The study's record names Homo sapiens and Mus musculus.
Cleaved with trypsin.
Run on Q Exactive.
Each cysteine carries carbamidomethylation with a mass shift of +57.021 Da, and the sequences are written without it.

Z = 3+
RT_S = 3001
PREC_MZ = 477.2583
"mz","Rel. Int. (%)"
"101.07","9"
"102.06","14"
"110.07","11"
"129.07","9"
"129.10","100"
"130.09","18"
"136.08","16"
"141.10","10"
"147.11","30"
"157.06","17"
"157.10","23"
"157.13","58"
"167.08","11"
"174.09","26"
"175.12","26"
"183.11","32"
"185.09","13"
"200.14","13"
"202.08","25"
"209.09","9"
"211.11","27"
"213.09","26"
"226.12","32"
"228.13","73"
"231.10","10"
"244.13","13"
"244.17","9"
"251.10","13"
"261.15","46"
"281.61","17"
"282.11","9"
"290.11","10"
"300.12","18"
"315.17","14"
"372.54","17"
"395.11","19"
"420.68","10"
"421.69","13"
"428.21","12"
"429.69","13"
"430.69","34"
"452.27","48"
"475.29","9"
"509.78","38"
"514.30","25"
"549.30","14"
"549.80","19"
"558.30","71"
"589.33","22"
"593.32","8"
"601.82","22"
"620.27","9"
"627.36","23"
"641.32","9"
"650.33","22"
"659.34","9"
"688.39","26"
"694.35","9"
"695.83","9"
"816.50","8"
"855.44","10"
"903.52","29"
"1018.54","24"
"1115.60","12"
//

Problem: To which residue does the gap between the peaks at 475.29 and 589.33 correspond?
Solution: That is a gap of 114.04, so it matches asparagine (N) (residue mass 114.04).

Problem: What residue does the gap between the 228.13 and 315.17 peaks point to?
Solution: gap=87.04; residue=serine (S); residue mass=87.03

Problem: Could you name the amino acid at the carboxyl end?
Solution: Residue: lysine (K).

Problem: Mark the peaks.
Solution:
147.11 → y_1 +K
261.15 → y_2 +N
475.29 → y_4 +TL
589.33 → y_5 +N
688.39 → y_6 +V
816.50 → y_7 +K
903.52 → y_8 +S
452.27 → y_8²⁺
1018.54 → y_9 +N(deam)
509.78 → y_9²⁺
1115.60 → y_10 +P
558.30 → y_10²⁺
372.54 → y_10³⁺
601.82 → y_11²⁺ +S
228.13 → b_2 +IN
315.17 → b_3 +S
129.10 → y_1-H2O
130.09 → y_1-NH3
244.13 → y_2-NH3
549.30 → y_10-H2O²⁺
549.80 → y_10-NH3²⁺
650.33 → y_12-NH3²⁺
211.11 → b_2-NH3
200.14 → a_2
157.10 → internal SP-CO
167.08 → internal SP-H2O
174.09 → internal NS-CO
185.09 → internal SP
202.08 → internal NS
213.09 → internal PN(deam)
282.11 → internal SPN(deam)-H2O
300.12 → internal SPN(deam)
428.21 → internal PN(deam)SK
641.32 → internal PN(deam)SKVN

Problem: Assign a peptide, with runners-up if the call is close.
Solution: INSPN(deam)SKVNTLNK 99%